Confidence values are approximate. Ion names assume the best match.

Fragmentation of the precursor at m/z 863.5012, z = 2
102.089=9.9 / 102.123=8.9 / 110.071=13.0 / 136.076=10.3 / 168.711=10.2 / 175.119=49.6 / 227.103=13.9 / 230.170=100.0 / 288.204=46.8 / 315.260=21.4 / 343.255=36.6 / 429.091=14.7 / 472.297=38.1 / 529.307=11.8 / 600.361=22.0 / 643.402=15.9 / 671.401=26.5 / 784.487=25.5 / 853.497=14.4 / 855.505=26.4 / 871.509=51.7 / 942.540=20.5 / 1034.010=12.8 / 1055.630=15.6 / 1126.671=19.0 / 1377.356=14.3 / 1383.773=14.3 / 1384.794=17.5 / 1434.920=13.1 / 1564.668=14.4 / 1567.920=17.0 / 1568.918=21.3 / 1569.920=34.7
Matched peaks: 175.12 -> y1 +R, 288.20 -> y2 +L, 855.51 -> y7, 942.54 -> y8 +S, 1055.63 -> y9 +L, 1126.67 -> y10 +A, 1383.77 -> y12 +EQ, 343.26 -> b1 +[+229.1629]-L, 472.30 -> b2 +E, 600.36 -> b3 +Q, 671.40 -> b4 +A, 784.49 -> b5 +L, 871.51 -> b6 +S, 853.50 -> b6-H2O, 315.26 -> a1, 643.40 -> a4, 227.10 -> PE internal
Candidates, best first:
1. [+229.1629]-LEQALSPEVLELR, 0.99
Elemental formula: C74[13C]4H133N18[15N]O24 | Calculated mass: 1724.9875 Da | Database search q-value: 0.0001 | Protein match: BolA-like protein 1 (Bola1, A0A8I6AAH7) | Protein positions: 40-52 | Observed mass: 1724.988 Da | Residues whose order the peaks leave open: P7-E11

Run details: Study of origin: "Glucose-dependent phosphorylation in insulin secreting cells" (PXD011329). Organism(s): Rattus norvegicus. Sample conditions: strain: INS-1E; material: cell lysate; medium: Krebs-Ringer bicarbonate HEPES buffer; multiplexed conditions: high glucose 16.7 mM and low glucose 2.5 mM at 5, 30 and 60 min. The proteins had been digested by trypsin. The data come from LTQ Orbitrap Elite.